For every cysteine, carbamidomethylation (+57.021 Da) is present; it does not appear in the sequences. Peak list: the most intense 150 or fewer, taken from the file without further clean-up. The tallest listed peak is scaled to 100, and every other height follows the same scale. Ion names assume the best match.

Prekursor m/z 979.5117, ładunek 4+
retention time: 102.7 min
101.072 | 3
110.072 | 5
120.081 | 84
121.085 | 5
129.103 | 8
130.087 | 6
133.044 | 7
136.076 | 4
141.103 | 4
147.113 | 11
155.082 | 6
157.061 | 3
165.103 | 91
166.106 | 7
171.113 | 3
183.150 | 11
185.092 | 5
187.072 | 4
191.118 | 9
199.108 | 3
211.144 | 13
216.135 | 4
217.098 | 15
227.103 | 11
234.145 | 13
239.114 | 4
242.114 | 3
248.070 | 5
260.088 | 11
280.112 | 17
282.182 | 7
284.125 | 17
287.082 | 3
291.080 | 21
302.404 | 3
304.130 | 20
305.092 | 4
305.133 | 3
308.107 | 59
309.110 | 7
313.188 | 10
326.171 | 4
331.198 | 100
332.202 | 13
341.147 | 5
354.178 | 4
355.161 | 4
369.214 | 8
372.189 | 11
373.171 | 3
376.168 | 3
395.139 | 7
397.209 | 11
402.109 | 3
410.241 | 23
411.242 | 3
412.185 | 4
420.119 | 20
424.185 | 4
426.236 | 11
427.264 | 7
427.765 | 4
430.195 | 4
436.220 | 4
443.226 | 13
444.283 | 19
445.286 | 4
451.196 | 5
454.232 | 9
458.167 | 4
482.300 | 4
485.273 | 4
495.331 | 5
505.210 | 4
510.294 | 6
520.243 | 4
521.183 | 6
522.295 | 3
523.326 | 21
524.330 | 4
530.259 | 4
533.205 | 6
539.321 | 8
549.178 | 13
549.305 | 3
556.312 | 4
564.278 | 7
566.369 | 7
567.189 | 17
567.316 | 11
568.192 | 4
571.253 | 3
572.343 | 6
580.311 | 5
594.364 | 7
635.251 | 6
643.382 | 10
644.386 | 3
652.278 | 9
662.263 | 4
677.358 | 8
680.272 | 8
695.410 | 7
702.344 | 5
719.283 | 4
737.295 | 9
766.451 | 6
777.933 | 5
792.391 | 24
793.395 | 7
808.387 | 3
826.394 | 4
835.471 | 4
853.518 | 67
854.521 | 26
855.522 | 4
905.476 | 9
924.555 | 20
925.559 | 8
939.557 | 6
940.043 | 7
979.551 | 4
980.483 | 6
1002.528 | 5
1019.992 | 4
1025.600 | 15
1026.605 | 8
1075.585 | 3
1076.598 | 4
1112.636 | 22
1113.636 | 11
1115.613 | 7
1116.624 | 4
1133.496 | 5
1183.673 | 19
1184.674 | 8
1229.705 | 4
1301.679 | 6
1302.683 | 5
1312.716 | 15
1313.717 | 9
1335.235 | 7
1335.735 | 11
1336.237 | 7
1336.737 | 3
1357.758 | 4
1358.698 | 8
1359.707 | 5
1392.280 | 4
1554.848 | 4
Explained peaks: 147.11 (y1 +K); 234.15 (y2 +S); 331.20 (y3 +P); 444.28 (y4 +I); 572.34 (y5 +Q); 643.38 (y6 +A); 853.52 (y8 +PL); 427.26 (y8^2+); 924.56 (y9 +A); 1025.60 (y10 +T); 1112.64 (y11 +S); 1183.67 (y12 +A); 1312.72 (y13 +E); 1554.85 (y14 +K[+114.0429]); 777.93 (y14^2+); 1335.24 (y24^2+); 308.11 (b2 +FC); 395.14 (b3 +S); 567.19 (b5 +GD); 680.27 (b6 +L); 737.30 (b7 +G); 1133.50 (b11); 129.10 (y1-H2O); 130.09 (y1-NH3); 216.14 (y2-H2O); 313.19 (y3-H2O); 549.18 (b5-H2O); 662.26 (b6-H2O); 719.28 (b7-H2O); 280.11 (a2); 652.28 (a6); 155.08 (int GP); 171.11 (int LG); 183.15 (int LP-CO); 185.09 (int PS); 187.07 (int EG); 199.11 (int PE-CO); 211.14 (int LP); 227.10 (int PE); 239.11 (int TH); 248.07 (int CS); 260.09 (int SGD); 282.18 (int APL); 284.13 (int GPE); 287.08 (int CSG-H2O); 305.09 (int CSG); 326.17 (int LPD); 341.15 (int GPEG); 354.18 (int K[+114.0429]E-H2O); 372.19 (int K[+114.0429]E); 373.17 (int SGDL); 397.21 (int LGPE); 410.24 (int PLAQ); 420.12 (int CSGD); 426.24 (int QIPS); 443.23 (int K[+114.0429]EA); 451.20 (int PDTH); 485.27 (int LK[+114.0429]E); 510.29 (int PEGIL); 523.33 (int PLAQI); 530.26 (int K[+114.0429]EAS); 556.31 (int LK[+114.0429]EA); 564.28 (int PDTHL); 566.37 (int PLLK[+114.0429]); 695.41 (int PLLK[+114.0429]E); 766.45 (int PLLK[+114.0429]EA); 101.07 (Q immonium); 110.07 (H immonium); 120.08 (F immonium); 133.04 (C(cam) immonium); 121.09 (F immonium isotope); 309.11 (b2 isotope); 332.20 (y3 isotope); 411.24 (int PLAQ isotope); 427.77 (y8^2+ isotope); 445.29 (y4 isotope); 524.33 (int PLAQI isotope); 568.19 (b5 isotope); 644.39 (y6 isotope); 854.52 (y8 isotope); 855.52 (y8 2nd isotope); 925.56 (y9 isotope); 1026.61 (y10 isotope); 1113.64 (y11 isotope); 1184.67 (y12 isotope); 1313.72 (y13 isotope); 1335.74 (y24^2+ isotope); 1336.24 (y24^2+ 2nd isotope); 1336.74 (y24^2+ 3rd isotope)
Proposed sequence: FCSGDLGPEGILPDTHLLDPLLK[+114.0429]EASTAPLAQIPSK 99%
Mods: a diglycine remnant of ubiquitin on K23
Calculated mass: 3914.0136 Da
Explained intensity: 70%
Cleavages seen: 20 of 35
Protein: Long-chain fatty acid transport protein 1 (SLC27A1, Q6PCB7)

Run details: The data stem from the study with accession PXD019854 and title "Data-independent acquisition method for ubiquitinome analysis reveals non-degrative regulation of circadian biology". The sample was obtained from Homo sapiens. Experimental condition: strain: U2OS; material: cells; treatment: MG132 (proteasome inhibitor); dose: 10 µM; time: 4 h; medium: DMEM with 10% fetal bovine serum; extract: diGly (K-ε-GG) antibody enrichment; fraction: pool P1. Digestion was done with trypsin. Acquisition: HCD on Q Exactive.